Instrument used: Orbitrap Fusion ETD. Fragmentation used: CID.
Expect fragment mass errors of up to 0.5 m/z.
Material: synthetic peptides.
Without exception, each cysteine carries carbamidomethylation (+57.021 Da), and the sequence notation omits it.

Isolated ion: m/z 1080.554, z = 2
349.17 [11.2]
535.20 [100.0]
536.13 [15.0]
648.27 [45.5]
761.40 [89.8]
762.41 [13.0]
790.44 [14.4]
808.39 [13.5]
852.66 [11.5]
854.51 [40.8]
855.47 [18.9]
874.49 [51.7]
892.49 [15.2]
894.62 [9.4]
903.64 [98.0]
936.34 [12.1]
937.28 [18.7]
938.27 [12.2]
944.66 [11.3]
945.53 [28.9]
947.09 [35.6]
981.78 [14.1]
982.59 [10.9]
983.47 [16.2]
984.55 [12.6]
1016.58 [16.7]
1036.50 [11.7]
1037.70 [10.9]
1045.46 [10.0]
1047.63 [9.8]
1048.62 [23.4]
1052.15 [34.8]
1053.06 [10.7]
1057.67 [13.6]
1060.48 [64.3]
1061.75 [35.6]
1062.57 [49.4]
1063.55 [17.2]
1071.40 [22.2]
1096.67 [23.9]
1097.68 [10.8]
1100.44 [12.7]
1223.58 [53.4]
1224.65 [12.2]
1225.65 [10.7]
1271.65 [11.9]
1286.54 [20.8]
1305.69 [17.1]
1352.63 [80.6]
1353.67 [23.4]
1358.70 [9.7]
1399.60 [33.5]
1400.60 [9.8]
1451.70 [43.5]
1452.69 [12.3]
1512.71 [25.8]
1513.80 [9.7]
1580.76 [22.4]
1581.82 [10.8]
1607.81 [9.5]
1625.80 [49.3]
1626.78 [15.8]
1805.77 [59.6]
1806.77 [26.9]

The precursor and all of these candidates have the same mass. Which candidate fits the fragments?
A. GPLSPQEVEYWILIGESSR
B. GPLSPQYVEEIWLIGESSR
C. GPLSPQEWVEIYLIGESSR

Option A, GPLSPQEVEYWILIGESSR. Matching the b and y ions to the spectrum gives 23 for A, 16 for B and 16 for C.

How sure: 0.99
Marked peaks: 349.17 is y3; 535.20 is y5; 536.13 is y5+i; 648.27 is y6; 761.40 is y7; 762.41 is y7+i; 790.44 is b8-H2O; 808.39 is b8; 874.49 is y8; 903.64 is y15^2; 937.28 is b9; 938.27 is b9+i; 947.09 is y16^2; 1052.15 is y18^2; 1060.48 is y9; 1071.40 is precursor-H2O^2; 1100.44 is b10; 1223.58 is y10; 1224.65 is y10+i; 1286.54 is b11; 1352.63 is y11; 1353.67 is y11+i; 1399.60 is b12; 1400.60 is b12+i; 1451.70 is y12; 1452.69 is y12+i; 1512.71 is b13; 1513.80 is b13+i; 1580.76 is y13; 1581.82 is y13+i; 1607.81 is b14-H2O; 1625.80 is b14; 1626.78 is b14+i; 1805.77 is y15; 1806.77 is y15+i